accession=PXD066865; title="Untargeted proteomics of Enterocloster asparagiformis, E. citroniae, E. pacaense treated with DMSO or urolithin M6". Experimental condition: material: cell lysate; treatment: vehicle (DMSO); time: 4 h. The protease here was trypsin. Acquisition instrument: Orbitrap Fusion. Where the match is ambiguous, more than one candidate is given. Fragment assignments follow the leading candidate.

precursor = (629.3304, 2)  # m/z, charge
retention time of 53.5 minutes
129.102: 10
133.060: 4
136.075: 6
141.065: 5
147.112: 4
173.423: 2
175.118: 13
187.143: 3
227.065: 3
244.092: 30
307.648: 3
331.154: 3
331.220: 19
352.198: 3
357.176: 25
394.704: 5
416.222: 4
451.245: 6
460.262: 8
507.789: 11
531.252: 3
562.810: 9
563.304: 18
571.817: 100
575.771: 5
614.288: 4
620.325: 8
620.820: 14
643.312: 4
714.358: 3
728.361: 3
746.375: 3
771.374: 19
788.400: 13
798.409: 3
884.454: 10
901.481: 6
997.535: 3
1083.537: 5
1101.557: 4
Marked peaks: 175.118 -> y1; 331.220 -> y2; 460.262 -> y3; 788.400 -> y7; 394.704 -> y7++; 901.481 -> y8; 451.245 -> y8++; 507.789 -> y9++; 571.817 -> y10++; 244.092 -> b2; 357.176 -> b3; 1083.537 -> b10; 643.312 -> y5-NH3; 714.358 -> y6-NH3; 771.374 -> y7-NH3; 884.454 -> y8-NH3; 997.535 -> y9-NH3; 562.810 -> y10-H2O++; 563.304 -> y10-NH3++; 227.065 -> b2-NH3; 620.325 -> p-H2O++; 620.820 -> p-NH3++
Potential peptides:
- DQLIGAAEERR [0.99]
Modified residues: none; Formula: C51H88N18O19; Monoisotopic mass: 1256.6473 Da; Error: -0.8 ppm; Matched intensity: 82%; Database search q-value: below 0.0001; Protein match: 4Fe-4S dicluster domain-containing protein (WMQ36_04375, A0ABV1D2H3); Taxon: Enterocloster hominis; Precursor neutral mass: 1256.646 Da